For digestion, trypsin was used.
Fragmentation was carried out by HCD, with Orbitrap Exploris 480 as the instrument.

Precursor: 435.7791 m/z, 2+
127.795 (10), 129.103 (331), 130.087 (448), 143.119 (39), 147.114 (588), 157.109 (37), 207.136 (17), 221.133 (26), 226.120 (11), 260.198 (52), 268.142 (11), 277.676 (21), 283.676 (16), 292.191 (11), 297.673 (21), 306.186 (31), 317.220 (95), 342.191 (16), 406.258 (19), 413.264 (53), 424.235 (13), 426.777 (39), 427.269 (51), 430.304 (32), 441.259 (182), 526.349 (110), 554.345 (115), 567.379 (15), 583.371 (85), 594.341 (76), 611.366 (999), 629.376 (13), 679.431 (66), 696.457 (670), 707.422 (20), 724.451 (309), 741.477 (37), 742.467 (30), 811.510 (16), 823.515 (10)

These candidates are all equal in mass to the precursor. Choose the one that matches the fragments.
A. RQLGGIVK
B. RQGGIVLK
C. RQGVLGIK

It's C: RQGVLGIK.

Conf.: near certain, 99%
Fragment assignments: b6+ at 611.366; a7+ at 696.457; y1+ at 147.114; y1-NH3+ at 130.087; y1-H2O+ at 129.103; b7+ at 724.451; b4+ at 441.259; b5+ at 554.345; a5+ at 526.349; y3+ at 317.220; a6+ at 583.371; b6-NH3+ at 594.341; a4+ at 413.264; y2+ at 260.198; p-NH3++ at 427.269; p-H2O++ at 426.777; y4+ at 430.304; b6++ at 306.186; b4++ at 221.133; b6-NH3++ at 297.673; b5++ at 277.676; b7-NH3+ at 707.422; b3+ at 342.191; b4-NH3+ at 424.235; b2-NH3+ at 268.142